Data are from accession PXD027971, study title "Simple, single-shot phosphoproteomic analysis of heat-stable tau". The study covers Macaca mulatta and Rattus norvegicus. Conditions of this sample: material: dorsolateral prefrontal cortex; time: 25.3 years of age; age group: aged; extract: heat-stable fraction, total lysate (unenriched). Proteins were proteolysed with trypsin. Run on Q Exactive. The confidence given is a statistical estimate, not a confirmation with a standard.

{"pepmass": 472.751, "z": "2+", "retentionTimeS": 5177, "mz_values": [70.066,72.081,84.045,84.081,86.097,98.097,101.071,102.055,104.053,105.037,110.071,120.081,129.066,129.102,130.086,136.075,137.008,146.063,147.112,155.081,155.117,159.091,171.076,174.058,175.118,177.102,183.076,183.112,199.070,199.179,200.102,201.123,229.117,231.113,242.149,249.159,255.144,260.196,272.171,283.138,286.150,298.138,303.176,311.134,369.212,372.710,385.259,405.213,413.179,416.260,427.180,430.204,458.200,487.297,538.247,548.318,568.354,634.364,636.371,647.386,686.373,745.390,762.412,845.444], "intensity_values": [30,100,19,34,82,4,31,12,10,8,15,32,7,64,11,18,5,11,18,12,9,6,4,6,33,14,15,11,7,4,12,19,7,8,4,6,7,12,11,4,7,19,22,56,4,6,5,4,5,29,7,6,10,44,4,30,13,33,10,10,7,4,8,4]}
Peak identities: 175.118 -> y1 +R | 303.176 -> y2 +Q | 416.260 -> y3 +L | 487.297 -> y4 +A | 634.364 -> y5 +F | 183.076 -> b2 +[-17.0265]-QA | 311.134 -> b3 +Q | 458.200 -> b4 +F | 286.150 -> y2-NH3 | 745.390 -> y6-NH3 | 84.045 -> a1 | 155.081 -> a2 | 283.138 -> a3 | 430.204 -> a4 | 86.097 -> imm. L/I | 101.071 -> imm. Q | 120.081 -> imm. F
Rank 1: [-17.0265]-QAQFALQR (99%)
Modified residues: cyclisation to pyroglutamate on the N-terminus
Monoisotopic mass: 943.4876 Da
Share of listed intensity explained: 41%
Backbone bonds with an ion: 6 of 7
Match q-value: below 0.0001
Order not fixed by the main ion series: Q1-A2